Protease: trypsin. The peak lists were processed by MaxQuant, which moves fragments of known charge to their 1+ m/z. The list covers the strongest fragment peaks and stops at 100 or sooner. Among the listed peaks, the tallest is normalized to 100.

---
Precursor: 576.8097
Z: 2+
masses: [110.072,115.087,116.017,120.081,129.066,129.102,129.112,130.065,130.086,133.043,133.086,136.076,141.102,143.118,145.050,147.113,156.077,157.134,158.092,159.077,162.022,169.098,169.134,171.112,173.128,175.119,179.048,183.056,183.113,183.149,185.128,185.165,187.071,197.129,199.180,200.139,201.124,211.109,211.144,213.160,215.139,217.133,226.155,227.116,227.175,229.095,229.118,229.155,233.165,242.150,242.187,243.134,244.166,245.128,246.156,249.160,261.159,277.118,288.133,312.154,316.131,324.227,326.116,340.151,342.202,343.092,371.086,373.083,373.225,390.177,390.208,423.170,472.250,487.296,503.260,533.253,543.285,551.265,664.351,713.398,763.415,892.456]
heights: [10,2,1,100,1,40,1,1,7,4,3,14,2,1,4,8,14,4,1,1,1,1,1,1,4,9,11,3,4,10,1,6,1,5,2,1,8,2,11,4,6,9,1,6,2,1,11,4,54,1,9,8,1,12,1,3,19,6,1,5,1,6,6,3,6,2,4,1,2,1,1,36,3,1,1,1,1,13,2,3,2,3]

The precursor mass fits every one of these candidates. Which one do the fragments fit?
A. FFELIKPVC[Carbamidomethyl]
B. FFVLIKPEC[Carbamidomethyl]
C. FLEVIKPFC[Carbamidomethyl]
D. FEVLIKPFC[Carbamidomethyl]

Best fit: C

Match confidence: 0.99
Matched peaks: {"179.05": "y1", "326.12": "y2", "423.17": "y3", "551.27": "y4", "664.35": "y5", "763.42": "y6", "892.46": "y7", "261.16": "b2", "533.25": "y4-H2O", "233.17": "a2", "185.17": "VI-CO internal", "201.12": "EV-CO internal", "211.11": "EV-H2O internal", "213.16": "VI internal", "215.14": "LE-CO internal", "217.13": "PF-CO internal", "226.16": "KP internal", "229.12": "EV internal", "242.19": "IK internal", "243.13": "LE internal", "245.13": "PF internal", "342.20": "LEV internal", "373.23": "KPF internal", "120.08": "immonium F", "133.04": "immonium C(cam)"}